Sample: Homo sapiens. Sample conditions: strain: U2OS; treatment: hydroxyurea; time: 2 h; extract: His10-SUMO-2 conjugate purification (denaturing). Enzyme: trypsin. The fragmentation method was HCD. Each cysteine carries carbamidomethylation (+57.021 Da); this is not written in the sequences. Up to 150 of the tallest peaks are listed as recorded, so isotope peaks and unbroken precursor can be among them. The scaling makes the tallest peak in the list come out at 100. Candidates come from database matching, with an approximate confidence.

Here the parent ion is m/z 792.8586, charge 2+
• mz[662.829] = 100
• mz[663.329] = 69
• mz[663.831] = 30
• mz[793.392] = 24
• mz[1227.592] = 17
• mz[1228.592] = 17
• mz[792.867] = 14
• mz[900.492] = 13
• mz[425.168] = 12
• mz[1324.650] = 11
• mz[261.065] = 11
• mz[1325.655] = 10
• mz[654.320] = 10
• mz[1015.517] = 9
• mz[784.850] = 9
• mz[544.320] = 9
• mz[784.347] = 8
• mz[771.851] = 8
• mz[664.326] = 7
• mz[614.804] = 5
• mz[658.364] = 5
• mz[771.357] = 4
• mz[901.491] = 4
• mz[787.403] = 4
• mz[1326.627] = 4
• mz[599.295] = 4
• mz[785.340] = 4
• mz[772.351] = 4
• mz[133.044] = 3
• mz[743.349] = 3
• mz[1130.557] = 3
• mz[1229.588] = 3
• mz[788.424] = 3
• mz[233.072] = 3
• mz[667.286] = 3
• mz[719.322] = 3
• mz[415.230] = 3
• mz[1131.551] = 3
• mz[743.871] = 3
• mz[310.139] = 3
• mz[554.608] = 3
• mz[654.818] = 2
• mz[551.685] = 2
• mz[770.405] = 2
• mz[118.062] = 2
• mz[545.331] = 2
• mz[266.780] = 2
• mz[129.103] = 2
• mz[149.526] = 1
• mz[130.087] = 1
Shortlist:
  [Carbamyl]-GCPPDDIENPRGSK: very high
From protein: Integrin beta-1 (ITGB1, P05556)
Observed mass: 1583.703 Da
Residues the ladder does not order: G1-C2, P4-D5, P10-K14
Explained peaks:
544.320 → y5
658.364 → y6
787.403 → y7
900.492 → y8
1015.517 → y9
1227.592 → y11
1324.650 → y12
662.829 → y12++
261.065 → b2
129.103 → y1-H2O
130.087 → y1-NH3
654.320 → y12-NH3++
667.286 → b12-H2O++
233.072 → a2
784.347 → prec-NH3++
310.139 → PPD internal
425.168 → PPDD internal
133.044 → Imm-C(cam)
654.818 → y12-NH3++ iso1
663.329 → y12++ iso1
663.831 → y12++ iso2
784.850 → prec-NH3++ iso1
901.491 → y8 iso1
1228.592 → y11 iso1
1229.588 → y11 iso2
1325.655 → y12 iso1